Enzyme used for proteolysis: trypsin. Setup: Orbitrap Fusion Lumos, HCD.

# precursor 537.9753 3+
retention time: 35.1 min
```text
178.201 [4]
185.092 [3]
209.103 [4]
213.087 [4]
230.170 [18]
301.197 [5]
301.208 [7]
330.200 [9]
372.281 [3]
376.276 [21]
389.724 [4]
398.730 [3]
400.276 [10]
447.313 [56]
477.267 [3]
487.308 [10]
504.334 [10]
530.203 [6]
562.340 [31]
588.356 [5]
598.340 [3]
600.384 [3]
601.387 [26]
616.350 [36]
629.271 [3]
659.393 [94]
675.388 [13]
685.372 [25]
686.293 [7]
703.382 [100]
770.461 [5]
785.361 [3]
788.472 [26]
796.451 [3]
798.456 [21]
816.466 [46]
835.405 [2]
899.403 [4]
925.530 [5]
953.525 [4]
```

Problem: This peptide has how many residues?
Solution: It has 11 residues.

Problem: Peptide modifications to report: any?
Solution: Affirmative: a TMT 6/10/11-plex tag on the N-terminus and a TMT 6/10/11-plex tag on K11.

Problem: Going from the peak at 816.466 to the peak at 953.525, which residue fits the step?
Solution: Measured gap 137.059 versus residue mass 137.059: a match to histidine (H).

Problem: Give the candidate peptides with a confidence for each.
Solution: (+229.16)-AVSESLHPDAK(+229.16)
Estimated confidence: 99%
Other possibilities: none

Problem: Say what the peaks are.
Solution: 185.09 is PD-CO internal | 213.09 is PD internal | 230.17 is cleaved tag | 301.21 is b1 | 330.20 is y4++ | 372.28 is a2 | 376.28 is y1 | 389.72 is y5-H2O++ | 398.73 is y5++ | 400.28 is b2 | 447.31 is y2 | 477.27 is b7++ | 487.31 is b3 | 562.34 is y3 | 588.36 is a4 | 598.34 is b4-H2O | 616.35 is b4 | 659.39 is y4 | 675.39 is a5 | 685.37 is b5-H2O | 703.38 is b5 | 788.47 is a6 | 796.45 is y5 | 798.46 is b6-H2O | 816.47 is b6 | 925.53 is a7 | 953.53 is b7

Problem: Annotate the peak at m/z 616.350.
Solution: Identity of m/z 616.350: b4 - the first 4 residues (AVSE), charge 1+.

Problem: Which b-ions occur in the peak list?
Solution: b1, b2, b3, b4, b5, b6 and b7.